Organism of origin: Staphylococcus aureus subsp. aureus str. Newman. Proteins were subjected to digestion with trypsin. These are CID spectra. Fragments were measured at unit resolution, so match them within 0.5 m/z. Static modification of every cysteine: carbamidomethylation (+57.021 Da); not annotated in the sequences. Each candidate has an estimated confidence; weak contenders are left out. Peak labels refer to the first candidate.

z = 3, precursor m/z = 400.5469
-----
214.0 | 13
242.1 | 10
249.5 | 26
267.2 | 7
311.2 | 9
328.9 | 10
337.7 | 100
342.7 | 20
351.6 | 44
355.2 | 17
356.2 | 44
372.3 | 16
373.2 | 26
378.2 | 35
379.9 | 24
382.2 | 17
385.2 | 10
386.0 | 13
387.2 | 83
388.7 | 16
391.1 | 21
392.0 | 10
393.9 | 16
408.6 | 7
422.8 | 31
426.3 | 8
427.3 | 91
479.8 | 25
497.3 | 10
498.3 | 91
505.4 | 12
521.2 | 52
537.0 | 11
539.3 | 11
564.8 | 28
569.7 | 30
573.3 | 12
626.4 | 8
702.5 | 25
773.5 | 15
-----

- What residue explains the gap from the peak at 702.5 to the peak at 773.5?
  Observed 71.0, residue mass 71.0, matched to alanine (A).

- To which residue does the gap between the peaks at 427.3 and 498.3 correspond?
  Gap 71.0: alanine (A), residue mass 71.0.

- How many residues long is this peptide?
  The peptide is 11 residues long.

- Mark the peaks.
  242.1 = y(2); 356.2 = y(3); 427.3 = y(4); 498.3 = y(5); 379.9 = y(7)++; 521.2 = y(9)++; 564.8 = y(10)++; 539.3 = b(5); 702.5 = b(6); 351.6 = b(6)++; 773.5 = b(7); 387.2 = b(7)++; 422.8 = b(8)++; 479.8 = b(9)++; 342.7 = b(6)-H2O++; 267.2 = a(3)

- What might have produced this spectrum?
  ASK[+8.0142]FPYAANGR[+10.0083] (near certain)

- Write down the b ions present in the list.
  b5, b6, b7, b8 and b9.